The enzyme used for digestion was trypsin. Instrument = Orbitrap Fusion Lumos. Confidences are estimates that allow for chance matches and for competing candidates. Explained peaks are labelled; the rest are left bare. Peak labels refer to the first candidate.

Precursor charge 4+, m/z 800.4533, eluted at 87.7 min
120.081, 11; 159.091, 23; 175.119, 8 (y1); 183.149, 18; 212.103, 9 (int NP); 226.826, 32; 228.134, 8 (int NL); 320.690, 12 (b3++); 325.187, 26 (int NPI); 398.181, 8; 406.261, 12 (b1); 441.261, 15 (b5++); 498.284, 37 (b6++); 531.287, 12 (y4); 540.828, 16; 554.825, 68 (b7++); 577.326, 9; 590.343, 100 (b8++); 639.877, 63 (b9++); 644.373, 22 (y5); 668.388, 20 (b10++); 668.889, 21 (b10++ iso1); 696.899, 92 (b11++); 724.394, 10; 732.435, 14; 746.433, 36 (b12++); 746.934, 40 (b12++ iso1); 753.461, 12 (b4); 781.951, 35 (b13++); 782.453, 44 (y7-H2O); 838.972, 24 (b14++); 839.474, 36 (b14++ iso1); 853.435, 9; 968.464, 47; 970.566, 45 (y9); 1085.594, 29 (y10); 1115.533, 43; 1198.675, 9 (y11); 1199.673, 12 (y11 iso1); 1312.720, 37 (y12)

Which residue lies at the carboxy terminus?
R, that is, arginine.

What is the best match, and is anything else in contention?
[+304.2071]-TPHIQNLAVGGVANPINLDGLGVLNLER (99%)

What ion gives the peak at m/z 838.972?
m/z 838.972: b14++, the first 14 residues (TPHIQNLAVGGVAN), charge 2+.